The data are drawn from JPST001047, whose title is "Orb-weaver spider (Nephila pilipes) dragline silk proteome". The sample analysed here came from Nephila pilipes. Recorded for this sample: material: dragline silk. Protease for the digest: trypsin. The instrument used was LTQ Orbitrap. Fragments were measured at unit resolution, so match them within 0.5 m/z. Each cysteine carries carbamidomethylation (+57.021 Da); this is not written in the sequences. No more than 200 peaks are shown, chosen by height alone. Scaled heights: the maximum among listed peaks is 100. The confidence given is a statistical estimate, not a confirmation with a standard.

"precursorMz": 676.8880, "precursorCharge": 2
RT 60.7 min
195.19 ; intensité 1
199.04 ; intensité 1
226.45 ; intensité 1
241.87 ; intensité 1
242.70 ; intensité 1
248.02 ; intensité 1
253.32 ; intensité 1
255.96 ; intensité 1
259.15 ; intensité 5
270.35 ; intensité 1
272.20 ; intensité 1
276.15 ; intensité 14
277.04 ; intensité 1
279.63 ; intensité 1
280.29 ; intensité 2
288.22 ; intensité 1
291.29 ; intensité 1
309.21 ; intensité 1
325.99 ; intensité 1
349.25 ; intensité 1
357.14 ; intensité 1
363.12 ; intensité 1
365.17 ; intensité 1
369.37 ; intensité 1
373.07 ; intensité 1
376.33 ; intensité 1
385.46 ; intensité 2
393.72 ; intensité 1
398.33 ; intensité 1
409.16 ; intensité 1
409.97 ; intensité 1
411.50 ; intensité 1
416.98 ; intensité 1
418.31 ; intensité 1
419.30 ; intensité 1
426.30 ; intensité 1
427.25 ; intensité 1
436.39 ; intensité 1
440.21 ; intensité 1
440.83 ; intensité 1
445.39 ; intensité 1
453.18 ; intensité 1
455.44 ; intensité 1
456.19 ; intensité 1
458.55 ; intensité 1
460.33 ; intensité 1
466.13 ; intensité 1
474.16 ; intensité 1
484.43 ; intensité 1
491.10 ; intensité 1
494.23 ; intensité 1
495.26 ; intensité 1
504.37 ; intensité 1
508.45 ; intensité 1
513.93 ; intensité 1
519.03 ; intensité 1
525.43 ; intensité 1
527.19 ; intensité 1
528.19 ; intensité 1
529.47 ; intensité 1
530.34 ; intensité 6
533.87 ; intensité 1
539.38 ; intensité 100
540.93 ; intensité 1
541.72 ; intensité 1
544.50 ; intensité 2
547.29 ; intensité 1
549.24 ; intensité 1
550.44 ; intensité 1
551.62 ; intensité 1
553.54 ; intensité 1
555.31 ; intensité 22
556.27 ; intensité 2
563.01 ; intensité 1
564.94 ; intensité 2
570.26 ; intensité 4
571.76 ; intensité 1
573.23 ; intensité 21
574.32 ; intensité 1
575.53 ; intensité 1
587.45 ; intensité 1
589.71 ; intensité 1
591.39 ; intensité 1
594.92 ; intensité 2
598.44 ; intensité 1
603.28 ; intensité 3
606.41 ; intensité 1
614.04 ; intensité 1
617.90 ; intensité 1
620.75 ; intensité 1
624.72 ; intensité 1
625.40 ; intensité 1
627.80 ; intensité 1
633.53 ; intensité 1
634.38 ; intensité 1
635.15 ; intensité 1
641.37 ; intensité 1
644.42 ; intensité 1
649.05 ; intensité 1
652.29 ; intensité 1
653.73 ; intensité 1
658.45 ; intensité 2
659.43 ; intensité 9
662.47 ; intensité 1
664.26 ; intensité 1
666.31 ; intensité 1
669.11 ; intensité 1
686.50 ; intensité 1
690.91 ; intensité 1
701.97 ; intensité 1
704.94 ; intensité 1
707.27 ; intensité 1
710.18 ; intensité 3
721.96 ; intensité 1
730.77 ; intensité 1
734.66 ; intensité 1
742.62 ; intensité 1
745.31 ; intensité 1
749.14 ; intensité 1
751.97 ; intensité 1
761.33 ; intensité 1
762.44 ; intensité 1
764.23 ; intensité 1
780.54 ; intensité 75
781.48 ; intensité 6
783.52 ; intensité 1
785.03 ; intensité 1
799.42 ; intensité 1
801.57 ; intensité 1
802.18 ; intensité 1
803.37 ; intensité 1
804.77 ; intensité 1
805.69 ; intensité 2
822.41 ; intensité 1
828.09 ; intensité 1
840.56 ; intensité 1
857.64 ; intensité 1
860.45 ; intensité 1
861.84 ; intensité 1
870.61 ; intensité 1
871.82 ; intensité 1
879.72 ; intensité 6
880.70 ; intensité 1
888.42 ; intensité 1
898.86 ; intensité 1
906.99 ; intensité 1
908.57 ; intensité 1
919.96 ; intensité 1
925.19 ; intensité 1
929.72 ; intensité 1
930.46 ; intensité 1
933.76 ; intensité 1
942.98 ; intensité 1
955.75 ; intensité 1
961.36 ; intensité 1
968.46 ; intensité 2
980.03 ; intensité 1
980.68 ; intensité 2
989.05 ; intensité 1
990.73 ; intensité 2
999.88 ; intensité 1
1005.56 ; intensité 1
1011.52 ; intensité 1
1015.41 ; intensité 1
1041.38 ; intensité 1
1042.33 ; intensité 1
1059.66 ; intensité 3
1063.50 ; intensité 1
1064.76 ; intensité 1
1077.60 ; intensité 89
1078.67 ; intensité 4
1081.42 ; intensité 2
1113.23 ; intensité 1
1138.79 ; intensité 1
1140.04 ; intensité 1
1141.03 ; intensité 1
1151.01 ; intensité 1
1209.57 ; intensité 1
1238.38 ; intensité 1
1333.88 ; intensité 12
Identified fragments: 570.26 [y5]; 780.54 [y7]; 1077.60 [y10]; 539.38 [y10²⁺]; 603.28 [y11²⁺]; 276.15 [b2]; 573.23 [b5]; 968.46 [b9]; 1059.66 [y10-H2O]; 530.34 [y10-H2O²⁺]; 259.15 [b2-NH3]; 555.31 [b5-H2O]; 574.32 [b5 13C]; 781.48 [y7 13C]; 1078.67 [y10 13C]
Suggested sequence: FQPTVPIGQLPR 0.99
Modified residues: none | Molecular formula: C63H101N17O16 | Calculated monoisotopic mass: 1351.7612 Da | Mass error: +0.2 ppm | Matched intensity: 75% | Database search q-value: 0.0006